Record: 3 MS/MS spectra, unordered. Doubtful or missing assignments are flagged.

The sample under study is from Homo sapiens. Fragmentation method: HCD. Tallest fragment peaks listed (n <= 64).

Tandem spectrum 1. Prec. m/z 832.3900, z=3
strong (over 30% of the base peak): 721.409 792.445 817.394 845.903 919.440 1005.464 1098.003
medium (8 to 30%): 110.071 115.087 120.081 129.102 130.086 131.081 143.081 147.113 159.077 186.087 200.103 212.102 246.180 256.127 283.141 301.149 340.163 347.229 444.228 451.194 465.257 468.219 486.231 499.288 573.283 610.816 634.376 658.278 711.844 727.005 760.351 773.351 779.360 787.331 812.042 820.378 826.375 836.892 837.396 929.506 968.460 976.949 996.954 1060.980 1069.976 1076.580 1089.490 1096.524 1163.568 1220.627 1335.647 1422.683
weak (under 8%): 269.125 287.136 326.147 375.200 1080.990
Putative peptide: AAGTGQGDFGPNSDGSFHASSSLTVK
Chance of being right: 0.99
Next best: none
Modified residues: none
Calculated monoisotopic mass: 2494.1361 Da
Share of listed intensity explained: 83%
Source protein: IgG receptor FcRn large subunit p51 (FCGRT, P55899)
Labelled peaks:
y17++	845.90
y20++	1005.46
y18++	919.44
y16++	817.39
y8+	792.45
y22++	1098.00
y7+	721.41
y9+	929.51
y12++	610.82
y12+	1220.63
y1+	147.11
b4+	301.15
precursor-H2O+++	826.38
y1-H2O+	129.10
b2+	143.08
b6-H2O+	468.22
y19++	976.95
y3+	347.23
b3+	200.10
y2+	246.18
y20-NH3++	996.95
int GT	159.08
y21-NH3++	1060.98
y14++	711.84
y9++	465.26
int PN	212.10
int GQ	186.09
y17-NH3++	837.40
b5-H2O+	340.16
b4-H2O+	283.14
y1-NH3+	130.09
y14+	1422.68
y17-H2O++	836.89
Imm-F	120.08
a2+	115.09
y10+	1076.58
int GT-CO	131.08
y13+	1335.65
y22-NH3++	1089.49
Imm-H	110.07
b9-H2O+	787.33
b8+	658.28
b6+	486.23
y6+	634.38
y15-NH3++	760.35
int TGQ	287.14
int GPN	269.13

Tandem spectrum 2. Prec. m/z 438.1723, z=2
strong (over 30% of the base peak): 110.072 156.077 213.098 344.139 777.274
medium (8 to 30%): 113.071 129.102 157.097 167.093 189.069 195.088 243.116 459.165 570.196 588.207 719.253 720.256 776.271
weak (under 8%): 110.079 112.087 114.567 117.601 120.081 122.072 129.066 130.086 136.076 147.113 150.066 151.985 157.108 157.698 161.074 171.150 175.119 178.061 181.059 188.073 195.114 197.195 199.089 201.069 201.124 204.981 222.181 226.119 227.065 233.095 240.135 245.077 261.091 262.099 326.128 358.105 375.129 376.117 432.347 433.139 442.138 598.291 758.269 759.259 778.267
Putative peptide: VGMEDMGH
Chance of being right: 0.99
Next best: none
Modified residues: none
Calculated monoisotopic mass: 874.3313 Da
Share of listed intensity explained: 73%
Source protein: Tubulointerstitial nephritis antigen-like (TINAGL1, Q9GZM7)
Labelled peaks:
y1+	156.08
y2+	213.10
Imm-H	110.07
y3+	344.14
a2+	129.10
y4+	459.17
y5-H2O+	570.20
y5+	588.21
y7+	776.27
b2+	157.10
y2-H2O+	195.09
y6+	719.25
int GM	189.07
int GM-CO	161.07
int MED	376.12
int ME-CO	233.10
int ME	261.09
int ED	245.08
int ED-H2O	227.07
int GMED	433.14
int MED-H2O	358.11
y3-H2O+	326.13

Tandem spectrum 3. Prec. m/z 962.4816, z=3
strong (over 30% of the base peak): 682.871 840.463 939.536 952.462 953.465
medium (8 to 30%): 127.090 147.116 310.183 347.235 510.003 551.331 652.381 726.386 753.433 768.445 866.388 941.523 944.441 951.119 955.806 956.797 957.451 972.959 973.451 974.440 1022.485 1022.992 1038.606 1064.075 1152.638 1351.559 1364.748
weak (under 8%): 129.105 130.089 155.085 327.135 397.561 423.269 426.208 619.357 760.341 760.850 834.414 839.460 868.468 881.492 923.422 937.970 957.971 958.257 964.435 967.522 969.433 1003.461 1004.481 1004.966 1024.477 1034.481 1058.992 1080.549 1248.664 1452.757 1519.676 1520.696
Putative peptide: [+43.0058]-SGKTSLLSKLC[+57.0215]SESPDNVVSTTGFSIK
Chance of being right: 0.25
Next best: SGKTSLLSKLC[+57.0215]SESPDNVVSTTGFSIK[+43.0058], 0.25; SFC[+57.0215]PGGTDSVSPPPSVITQENLGRVKR, 0.15
Labelled peaks, taking the likeliest candidate:
precursor-NH3+++	956.80
y14++	726.39
y3+	347.24
y11+	1152.64
y16++	834.41